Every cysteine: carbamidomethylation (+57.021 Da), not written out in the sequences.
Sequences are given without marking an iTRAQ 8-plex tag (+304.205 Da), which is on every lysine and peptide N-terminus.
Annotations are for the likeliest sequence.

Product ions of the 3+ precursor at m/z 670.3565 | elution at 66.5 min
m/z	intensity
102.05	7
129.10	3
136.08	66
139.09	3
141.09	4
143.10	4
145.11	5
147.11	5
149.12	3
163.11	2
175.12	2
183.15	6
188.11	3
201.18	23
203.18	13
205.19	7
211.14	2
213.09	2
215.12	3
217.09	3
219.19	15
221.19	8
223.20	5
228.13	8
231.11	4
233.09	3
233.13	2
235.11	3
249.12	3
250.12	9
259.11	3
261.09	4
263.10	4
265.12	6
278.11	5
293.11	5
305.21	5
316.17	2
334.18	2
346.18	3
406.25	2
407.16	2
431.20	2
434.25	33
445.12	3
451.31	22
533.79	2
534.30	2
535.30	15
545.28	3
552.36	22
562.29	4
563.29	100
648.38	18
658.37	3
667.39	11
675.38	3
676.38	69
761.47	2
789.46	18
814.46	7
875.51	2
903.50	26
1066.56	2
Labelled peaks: immonium E (102.05); immonium Y (136.08); internal IN (228.13); internal FD-CO (235.11); internal NY-CO (250.12); internal FD (263.10); internal YE-CO (265.12); internal NY (278.11); internal YE (293.11); intact tag (305.21); a1+ (406.25); internal NYE (407.16); b1+ (434.25); y1+ (451.31); a2+ (535.30); b2-H2O+ (545.28); y2+ (552.36); b2+ (563.29); a3+ (648.38); b3-H2O+ (658.37); y3+ (667.39); b3+ (676.38); a4+ (761.47); b4+ (789.46); y4+ (814.46); a5+ (875.51); b5+ (903.50); b6+ (1066.56)
Putative peptide: EEIINYEFDTK
Match confidence: 0.90
Modifications: only the fixed ones; Theoretical neutral mass: 2008.0614 Da; Mass error: -6.8 ppm; Share of listed intensity explained: 74%; Cleavages seen: 10 of 10; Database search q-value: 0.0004; Protein match: MCTS family member 2 (Hm13, A0A8I6A6G8); Location: 151-161; Neutral mass: 2008.048 Da

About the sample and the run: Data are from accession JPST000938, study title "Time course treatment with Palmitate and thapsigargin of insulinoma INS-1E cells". Organism: Rattus rattus. The sample: material: INS-1E insulinoma cells; strain: INS-1E. Digestion protease: trypsin. Acquisition: HCD on LTQ Orbitrap Velos.